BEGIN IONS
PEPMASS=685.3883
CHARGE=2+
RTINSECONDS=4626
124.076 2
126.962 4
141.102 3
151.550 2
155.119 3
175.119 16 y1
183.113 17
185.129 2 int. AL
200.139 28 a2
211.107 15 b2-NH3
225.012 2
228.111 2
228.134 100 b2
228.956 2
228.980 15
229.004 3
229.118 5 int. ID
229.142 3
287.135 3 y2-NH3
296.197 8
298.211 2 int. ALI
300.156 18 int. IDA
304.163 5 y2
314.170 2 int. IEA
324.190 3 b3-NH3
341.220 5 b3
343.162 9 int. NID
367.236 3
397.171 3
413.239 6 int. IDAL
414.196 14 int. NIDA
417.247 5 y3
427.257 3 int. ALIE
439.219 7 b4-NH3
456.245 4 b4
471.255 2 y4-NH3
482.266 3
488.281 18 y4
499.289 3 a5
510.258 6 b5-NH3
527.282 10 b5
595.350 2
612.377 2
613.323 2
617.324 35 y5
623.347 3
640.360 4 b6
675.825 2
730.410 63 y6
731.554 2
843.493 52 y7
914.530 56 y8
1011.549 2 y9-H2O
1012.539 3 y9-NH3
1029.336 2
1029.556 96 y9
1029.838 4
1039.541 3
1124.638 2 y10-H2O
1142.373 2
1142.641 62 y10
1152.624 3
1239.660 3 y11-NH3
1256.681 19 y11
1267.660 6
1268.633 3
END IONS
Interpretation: INIDALIEALER
ID confidence: 0.99
Modified residues: none
Calculated monoisotopic mass: 1368.7613 Da
Matched intensity: 87%
Bond coverage: 11 of 11
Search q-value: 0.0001
Precursor neutral mass: 1368.762 Da
Order not shown by the fragments: none

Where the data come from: Digestion of the proteins employed trypsin. Data were collected with HCD fragmentation on Orbitrap Exploris 480.